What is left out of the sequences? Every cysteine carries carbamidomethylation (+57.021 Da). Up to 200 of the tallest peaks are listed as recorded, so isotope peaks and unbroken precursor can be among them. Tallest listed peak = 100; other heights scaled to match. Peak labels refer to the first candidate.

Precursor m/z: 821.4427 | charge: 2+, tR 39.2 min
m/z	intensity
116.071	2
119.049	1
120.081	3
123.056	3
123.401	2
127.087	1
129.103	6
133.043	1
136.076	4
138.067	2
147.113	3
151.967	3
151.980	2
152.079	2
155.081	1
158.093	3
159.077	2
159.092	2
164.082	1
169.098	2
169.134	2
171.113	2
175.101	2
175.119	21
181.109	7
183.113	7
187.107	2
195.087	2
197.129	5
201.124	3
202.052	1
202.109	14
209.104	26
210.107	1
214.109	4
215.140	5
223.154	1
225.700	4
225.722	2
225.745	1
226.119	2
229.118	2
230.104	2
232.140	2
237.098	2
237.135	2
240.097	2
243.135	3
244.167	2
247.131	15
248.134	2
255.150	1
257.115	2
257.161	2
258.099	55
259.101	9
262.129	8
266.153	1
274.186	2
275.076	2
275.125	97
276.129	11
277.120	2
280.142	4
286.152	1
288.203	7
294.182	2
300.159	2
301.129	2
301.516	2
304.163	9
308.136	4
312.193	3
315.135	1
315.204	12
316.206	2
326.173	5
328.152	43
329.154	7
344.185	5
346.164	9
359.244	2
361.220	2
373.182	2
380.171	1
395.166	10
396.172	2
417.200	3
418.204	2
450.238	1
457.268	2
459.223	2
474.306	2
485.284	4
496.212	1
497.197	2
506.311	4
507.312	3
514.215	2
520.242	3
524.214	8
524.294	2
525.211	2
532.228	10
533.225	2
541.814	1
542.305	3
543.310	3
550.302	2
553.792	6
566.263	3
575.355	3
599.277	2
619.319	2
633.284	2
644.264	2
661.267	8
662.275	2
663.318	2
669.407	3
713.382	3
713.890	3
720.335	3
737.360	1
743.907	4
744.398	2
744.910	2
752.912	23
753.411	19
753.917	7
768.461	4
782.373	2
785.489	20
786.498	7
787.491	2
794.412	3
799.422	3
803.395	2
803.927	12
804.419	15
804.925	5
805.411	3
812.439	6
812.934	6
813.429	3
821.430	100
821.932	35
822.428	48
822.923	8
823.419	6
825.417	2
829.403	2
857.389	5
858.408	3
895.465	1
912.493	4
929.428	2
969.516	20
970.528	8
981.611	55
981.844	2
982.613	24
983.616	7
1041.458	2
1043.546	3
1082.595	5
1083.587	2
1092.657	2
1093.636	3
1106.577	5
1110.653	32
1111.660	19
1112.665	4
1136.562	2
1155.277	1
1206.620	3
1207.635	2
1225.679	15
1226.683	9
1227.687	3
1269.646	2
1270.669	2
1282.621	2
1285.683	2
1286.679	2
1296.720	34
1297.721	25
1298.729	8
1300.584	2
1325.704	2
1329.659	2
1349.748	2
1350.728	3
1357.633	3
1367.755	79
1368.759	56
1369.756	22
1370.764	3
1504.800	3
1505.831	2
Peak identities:
175.119 → y1+ +R
274.186 → y2+ +V
361.220 → y3+ +S
474.306 → y4+ +L
575.355 → y5+ +T
785.489 → y7+ +PL
981.611 → y9+ +PV
1110.653 → y10+ +E
1225.679 → y11+ +D
1296.720 → y12+ +A
1367.755 → y13+ +A
752.912 → y14++ +H
275.125 → b2+ +HH
346.164 → b3+ +A
417.200 → b4+ +A
532.228 → b5+ +D
661.267 → b6+ +E
857.389 → b8+ +PV
158.093 → y1-NH3+
257.161 → y2-NH3+
768.461 → y7-NH3+
1093.636 → y10-NH3+
1349.748 → y13-H2O+
1350.728 → y13-NH3+
743.907 → y14-H2O++
744.398 → y14-NH3++
257.115 → b2-H2O+
328.152 → b3-H2O+
514.215 → b5-H2O+
247.131 → a2+
812.439 → precursor-H2O++
169.098 → internal SV-H2O
169.134 → internal PV-CO
181.109 → internal HA-CO
183.113 → internal LS-H2O
187.107 → internal SV
197.129 → internal PV
201.124 → internal LS
209.104 → internal HA
215.140 → internal LT
280.142 → internal HAA
294.182 → internal PVP
312.193 → internal PLT
326.173 → internal EPV
395.166 → internal HAAD
210.107 → internal HA M+1
248.134 → a2+ M+1
276.129 → b2+ M+1
329.154 → b3-H2O+ M+1
396.172 → internal HAAD M+1
418.204 → b4+ M+1
662.275 → b6+ M+1
753.411 → y14++ M+1
753.917 → y14++ M+2
786.498 → y7+ M+1
812.934 → precursor-H2O++ M+1
813.429 → precursor-H2O++ M+2
982.613 → y9+ M+1
983.616 → y9+ M+2
1111.660 → y10+ M+1
1112.665 → y10+ M+2
1226.683 → y11+ M+1
1227.687 → y11+ M+2
1297.721 → y12+ M+1
1298.729 → y12+ M+2
1368.759 → y13+ M+1
1369.756 → y13+ M+2
1370.764 → y13+ M+3
Top candidate: HHAADEPVPLTLSVR - 0.99
Modifications: none
Chemical formula: C72H116N22O22
Bonds covered: 12 of 14
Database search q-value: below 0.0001
Organism: Streptomyces peucetius
Stretches of unproven order: P7-V8, P9-L10

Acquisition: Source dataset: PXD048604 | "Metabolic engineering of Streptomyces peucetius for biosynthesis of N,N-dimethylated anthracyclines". Source species: Streptomyces peucetius subsp. caesius. Proteins were proteolysed with trypsin. Instrument: Q Exactive HF (fragmentation by HCD).